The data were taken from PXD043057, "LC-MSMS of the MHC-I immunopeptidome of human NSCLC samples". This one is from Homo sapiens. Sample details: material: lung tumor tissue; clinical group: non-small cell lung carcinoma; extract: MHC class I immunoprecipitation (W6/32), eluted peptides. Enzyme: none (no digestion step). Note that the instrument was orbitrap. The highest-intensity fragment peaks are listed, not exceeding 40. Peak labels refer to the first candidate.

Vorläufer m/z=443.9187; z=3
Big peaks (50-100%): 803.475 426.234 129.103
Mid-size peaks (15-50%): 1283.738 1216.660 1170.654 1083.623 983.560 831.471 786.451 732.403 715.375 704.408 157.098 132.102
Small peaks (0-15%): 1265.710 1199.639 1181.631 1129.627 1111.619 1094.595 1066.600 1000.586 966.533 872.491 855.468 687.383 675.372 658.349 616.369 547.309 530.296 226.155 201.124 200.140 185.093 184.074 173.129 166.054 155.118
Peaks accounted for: 132.102 y1; 185.093 b2; 855.468 b7; 983.560 b8; 1111.619 b9; 201.124 y2-H2O; 966.533 b8-NH3; 1094.595 b9-NH3; 547.309 b9-H2O^2; 1181.631 b10-NH3; 157.098 a2; 1083.623 a9
Shortlist:
  SPRVMQRKQSL 99%
Chemical formula: C55H100N20O16S | Precursor mass error: -0.3 ppm | Bond coverage: 5 of 10 | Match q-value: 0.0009 | Protein match: Rho GTPase-activating protein 7 (DLC1, Q96QB1) | Taxon: Homo sapiens | Order not fixed by the main ion series: S1-P2, R3-R7